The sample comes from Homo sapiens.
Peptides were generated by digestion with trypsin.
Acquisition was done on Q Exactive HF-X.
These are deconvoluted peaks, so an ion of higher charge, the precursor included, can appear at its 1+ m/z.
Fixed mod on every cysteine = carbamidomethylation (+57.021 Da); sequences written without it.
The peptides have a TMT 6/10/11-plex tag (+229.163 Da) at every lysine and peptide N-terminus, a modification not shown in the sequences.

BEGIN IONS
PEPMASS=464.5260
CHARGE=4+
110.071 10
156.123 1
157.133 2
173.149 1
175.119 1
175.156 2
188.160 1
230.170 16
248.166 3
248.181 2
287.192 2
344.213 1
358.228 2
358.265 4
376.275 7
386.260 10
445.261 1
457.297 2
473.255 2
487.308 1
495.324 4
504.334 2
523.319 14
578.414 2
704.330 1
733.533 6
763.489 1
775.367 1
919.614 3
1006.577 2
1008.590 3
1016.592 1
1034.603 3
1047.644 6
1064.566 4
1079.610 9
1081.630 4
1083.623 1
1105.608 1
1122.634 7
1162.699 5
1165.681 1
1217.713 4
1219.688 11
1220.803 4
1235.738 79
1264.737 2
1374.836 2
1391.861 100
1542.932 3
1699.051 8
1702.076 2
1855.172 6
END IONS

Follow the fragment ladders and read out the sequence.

Taking the precursor at m/z 464.5260 with its charge of 4+, we get a neutral mass of 1854.075 Da.

y series, C-terminal end first, starting from the mass of water plus a proton (19.018):
y1 376.275: +357.257 = K(+229.16)
y2 733.533: +357.258 = K(+229.16)
y4 1008.590: +275.057 = a gap that could be C(+57.02) + D
y5 1122.634: +114.044 = N
y6 1219.688: +97.054 = P
Going from the last y ion to the whole peptide (MH+): 635.39 = an unassigned stretch

Take a proton (1.007) as the start and read the b series from the N-terminus:
b1 287.192: +286.185 = G with the terminal +229.16
b2 386.260: +99.068 = V
b3 523.319: +137.059 = H

b 523.319 plus y 1219.688 differs from the neutral mass plus two protons by 113.08 = L/I

These steps get as far as GVHLPN<275.057>KK, leaving the gaps open. I and L are not distinguished.

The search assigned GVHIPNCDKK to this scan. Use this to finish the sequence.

275.057 = C(+57.02)D (calculated 275.058)
Its calculated mass is 1854.075 Da, and the precursor gives 1854.075.

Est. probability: 0.99
Fragment assignments: 110.071 is immonium H, 230.170 is cleaved tag, 287.192 is b1, 358.228 is b5-18^2, 358.265 is a2, 376.275 is y1, 386.260 is b2, 495.324 is a3, 523.319 is b3, 733.533 is y2, 1008.590 is y4, 1105.608 is y5-17, 1122.634 is y5, 1219.688 is y6